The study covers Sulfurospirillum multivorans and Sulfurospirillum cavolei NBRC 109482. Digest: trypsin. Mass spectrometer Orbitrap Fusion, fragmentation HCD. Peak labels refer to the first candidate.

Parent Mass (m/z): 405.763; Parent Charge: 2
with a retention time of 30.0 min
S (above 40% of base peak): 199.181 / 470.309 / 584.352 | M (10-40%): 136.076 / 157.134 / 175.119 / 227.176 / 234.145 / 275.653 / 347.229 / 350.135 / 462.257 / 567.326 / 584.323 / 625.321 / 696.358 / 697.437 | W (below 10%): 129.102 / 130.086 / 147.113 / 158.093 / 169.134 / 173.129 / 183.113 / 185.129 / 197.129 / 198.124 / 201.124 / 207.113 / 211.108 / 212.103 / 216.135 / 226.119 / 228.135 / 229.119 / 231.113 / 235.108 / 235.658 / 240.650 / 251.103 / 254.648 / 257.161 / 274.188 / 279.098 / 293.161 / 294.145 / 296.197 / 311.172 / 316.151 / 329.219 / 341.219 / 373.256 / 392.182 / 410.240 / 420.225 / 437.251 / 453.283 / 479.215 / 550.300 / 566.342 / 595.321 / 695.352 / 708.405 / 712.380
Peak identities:
175.12: y1
274.19: y2
373.26: y3
470.31: y4
235.66: y4++
584.35: y5
697.44: y6
227.18: b2
341.22: b3
158.09: y1-NH3
257.16: y2-NH3
453.28: y4-NH3
567.33: y5-NH3
199.18: a2
169.13: internal PV-CO
197.13: internal PV
212.10: internal NP
228.14: internal IN
296.20: internal PVV
311.17: internal NPV
410.24: internal NPVV
Proposed sequence: IINPVVR (confidence 0.99)
Modifications: none
Chemical formula: C37H67N11O9
Monoisotopic mass: 809.5123 Da
Share of listed intensity explained: 56%
Backbone bonds with an ion: 6 of 6
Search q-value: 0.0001
Residues whose order the peaks leave open: none